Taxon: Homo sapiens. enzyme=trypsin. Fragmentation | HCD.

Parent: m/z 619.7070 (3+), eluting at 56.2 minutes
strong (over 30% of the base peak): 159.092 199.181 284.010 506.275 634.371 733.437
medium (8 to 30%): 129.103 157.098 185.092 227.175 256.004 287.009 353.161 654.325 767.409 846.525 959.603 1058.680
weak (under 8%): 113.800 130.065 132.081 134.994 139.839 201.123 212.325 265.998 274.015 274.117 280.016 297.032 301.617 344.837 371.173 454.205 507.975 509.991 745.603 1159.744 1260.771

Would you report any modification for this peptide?
No modifications to list.

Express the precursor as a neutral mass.
Mass (neutral) 1856.099 Da, computed as (m/z − 1.00728) × 3.

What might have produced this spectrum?
* LIPSWTTVILVKSMLR [very high, 99%]

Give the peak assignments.
157.098 = PS-CO internal | 159.092 = Imm-W | 185.092 = PS internal | 199.181 = a2 | 201.123 = TV internal | 227.175 = b2 | 274.117 = SW internal | 353.161 = PSW-H2O internal | 371.173 = PSW internal | 506.275 = y4 | 634.371 = y5 | 733.437 = y6 | 846.525 = y7 | 959.603 = y8 | 1058.680 = y9 | 1260.771 = y11

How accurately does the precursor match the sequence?
The calculated value is m/z 619.7059, and the resulting error is +1.8 ppm.

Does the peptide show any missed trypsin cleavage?
Yes, 1; the enzyme did not cut after K12.

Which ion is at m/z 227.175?
The signal at m/z 227.175 is annotated b2: the first 2 residues (LI), charge 1+.